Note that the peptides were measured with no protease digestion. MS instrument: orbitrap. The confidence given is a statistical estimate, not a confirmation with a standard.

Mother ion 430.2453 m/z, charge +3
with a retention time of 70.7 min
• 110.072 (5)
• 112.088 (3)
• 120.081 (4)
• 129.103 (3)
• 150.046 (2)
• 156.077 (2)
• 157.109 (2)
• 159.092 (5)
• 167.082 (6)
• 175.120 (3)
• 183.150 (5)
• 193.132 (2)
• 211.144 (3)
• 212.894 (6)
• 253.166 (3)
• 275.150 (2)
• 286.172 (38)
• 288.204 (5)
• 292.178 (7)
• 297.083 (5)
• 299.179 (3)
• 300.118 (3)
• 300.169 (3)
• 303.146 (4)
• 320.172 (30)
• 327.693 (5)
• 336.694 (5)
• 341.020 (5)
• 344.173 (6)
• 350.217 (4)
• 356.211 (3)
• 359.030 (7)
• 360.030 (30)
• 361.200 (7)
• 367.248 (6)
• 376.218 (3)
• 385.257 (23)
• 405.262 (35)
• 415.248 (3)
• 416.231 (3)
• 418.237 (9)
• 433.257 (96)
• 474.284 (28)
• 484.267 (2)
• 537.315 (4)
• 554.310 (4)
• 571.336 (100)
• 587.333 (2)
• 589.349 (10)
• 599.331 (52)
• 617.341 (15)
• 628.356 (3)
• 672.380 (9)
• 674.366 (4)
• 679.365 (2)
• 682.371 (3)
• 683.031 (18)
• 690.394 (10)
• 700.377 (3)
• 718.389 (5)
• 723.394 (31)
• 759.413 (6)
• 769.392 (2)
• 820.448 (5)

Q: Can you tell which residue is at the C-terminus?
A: Tryptophan [W].

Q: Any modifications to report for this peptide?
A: No, there is none to report.

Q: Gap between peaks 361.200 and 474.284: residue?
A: Measured gap 113.084 versus residue mass 113.084: a match to leucine or isoleucine (L/I).

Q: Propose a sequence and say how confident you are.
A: RYLPSTPLRW [firm]

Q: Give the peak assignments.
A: 112.09: immonium R-NH3; 159.09: immonium W; 183.15: int LP-CO; 211.14: int LP; 286.17: y4++; 292.18: a2; 300.17: b5-H2O++; 303.15: b2-NH3; 320.17: b2; 327.69: y5-H2O++; 336.69: y5++; 344.17: y2-NH3; 361.20: y2; 367.25: int PLR; 405.26: a3; 415.25: b3-H2O; 416.23: b3-NH3; 433.26: b3; 474.28: y3; 554.31: y4-NH3; 571.34: y4; 589.35: a5; 599.33: b5-H2O; 617.34: b5; 672.38: y5; 690.39: a6; 700.38: b6-H2O; 718.39: b6; 759.41: y6

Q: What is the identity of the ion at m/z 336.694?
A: Identity of m/z 336.694: y5++ - the last 5 residues (TPLRW), charge 2+.